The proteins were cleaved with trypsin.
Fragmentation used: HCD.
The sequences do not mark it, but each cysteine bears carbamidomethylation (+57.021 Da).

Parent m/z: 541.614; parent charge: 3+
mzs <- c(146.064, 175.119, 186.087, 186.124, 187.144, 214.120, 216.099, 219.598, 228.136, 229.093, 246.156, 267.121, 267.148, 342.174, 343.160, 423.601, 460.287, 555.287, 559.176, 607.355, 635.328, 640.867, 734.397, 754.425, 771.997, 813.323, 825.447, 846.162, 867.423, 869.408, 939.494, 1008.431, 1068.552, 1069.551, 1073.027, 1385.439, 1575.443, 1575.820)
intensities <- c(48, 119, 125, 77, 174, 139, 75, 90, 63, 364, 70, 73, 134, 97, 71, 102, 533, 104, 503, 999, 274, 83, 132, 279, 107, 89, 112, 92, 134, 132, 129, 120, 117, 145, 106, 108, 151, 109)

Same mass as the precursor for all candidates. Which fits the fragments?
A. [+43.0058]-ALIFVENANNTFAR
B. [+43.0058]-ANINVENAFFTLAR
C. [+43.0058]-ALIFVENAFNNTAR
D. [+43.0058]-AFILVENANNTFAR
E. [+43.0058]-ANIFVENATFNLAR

B; [+43.0058]-ANINVENAFFTLAR. Series b and y, matched ions: 3 for A, 12 for B, 3 for C, 2 for D and 4 for E.

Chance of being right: 0.99
Explained peaks:
175.12	y1
186.09	int. NA
186.12	int. NV-CO
214.12	int. NV
228.14	int. NI
229.09	b2
246.16	y2
342.17	b3
343.16	int. NVE
460.29	y4
555.29	b5
607.36	y5
754.43	y6
825.45	y7
869.41	b8
939.49	y8
1068.55	y9
1069.55	y9 M+1